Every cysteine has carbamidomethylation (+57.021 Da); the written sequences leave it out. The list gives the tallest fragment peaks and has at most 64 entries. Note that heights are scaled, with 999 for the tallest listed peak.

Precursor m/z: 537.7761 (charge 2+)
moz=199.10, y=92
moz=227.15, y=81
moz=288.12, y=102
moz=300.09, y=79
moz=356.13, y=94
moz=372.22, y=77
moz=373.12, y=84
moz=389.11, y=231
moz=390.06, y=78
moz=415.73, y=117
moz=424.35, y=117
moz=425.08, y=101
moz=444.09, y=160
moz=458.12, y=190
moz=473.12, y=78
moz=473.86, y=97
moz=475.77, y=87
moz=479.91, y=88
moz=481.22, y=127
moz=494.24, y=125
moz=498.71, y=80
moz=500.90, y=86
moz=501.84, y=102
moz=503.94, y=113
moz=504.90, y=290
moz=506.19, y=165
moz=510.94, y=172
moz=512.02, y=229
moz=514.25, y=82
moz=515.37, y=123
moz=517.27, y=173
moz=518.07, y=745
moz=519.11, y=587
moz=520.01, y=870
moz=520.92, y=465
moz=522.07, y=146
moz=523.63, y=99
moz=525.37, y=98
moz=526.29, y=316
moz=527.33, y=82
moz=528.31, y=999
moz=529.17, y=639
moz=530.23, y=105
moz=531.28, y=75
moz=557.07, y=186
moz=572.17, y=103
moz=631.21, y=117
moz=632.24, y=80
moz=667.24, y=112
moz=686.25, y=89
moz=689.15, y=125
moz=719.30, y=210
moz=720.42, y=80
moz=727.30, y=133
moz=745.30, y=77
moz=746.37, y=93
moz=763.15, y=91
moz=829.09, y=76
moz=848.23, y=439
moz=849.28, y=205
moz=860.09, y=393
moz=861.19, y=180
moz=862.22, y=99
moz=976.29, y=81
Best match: VDDNIETIR
P(correct): 0.99
Could also be: none
Calculated monoisotopic mass: 1073.5353 Da; Mass error: +2.2 ppm; Bond coverage: 6 of 8; From protein: UMP-CMP kinase (KP509_31G002000, A0A8T2QV77); Position in protein: 150-158; Species: Ceratopteris richardii; Neutral mass: 1073.538 Da
Fragment annotation:
  288.12 y2
  372.22 y3-NH3
  373.12 y6²⁺
  389.11 y3
  390.06 y3 13C
  444.09 b4
  518.07 y4
  528.31 prec-H2O²⁺
  557.07 b5
  631.21 y5
  686.25 b6
  727.30 y6-H2O
  745.30 y6
  860.09 y7
  861.19 y7 13C

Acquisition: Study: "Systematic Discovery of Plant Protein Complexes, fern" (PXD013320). Species: Ceratopteris richardii. Native protein complexes of fern (Ceratopteris richardii) frond extract were separated by size exclusion chromatography to profile co-fractionating proteins. Runs are consecutive fractions of a single separation, with no treatment comparison. Recorded for this sample: run type: fraction series; material: frond extract; extract: native extract, size exclusion chromatography. For digestion, trypsin was used. Instrument: Orbitrap Fusion. Expect fragment mass errors of up to 0.5 m/z.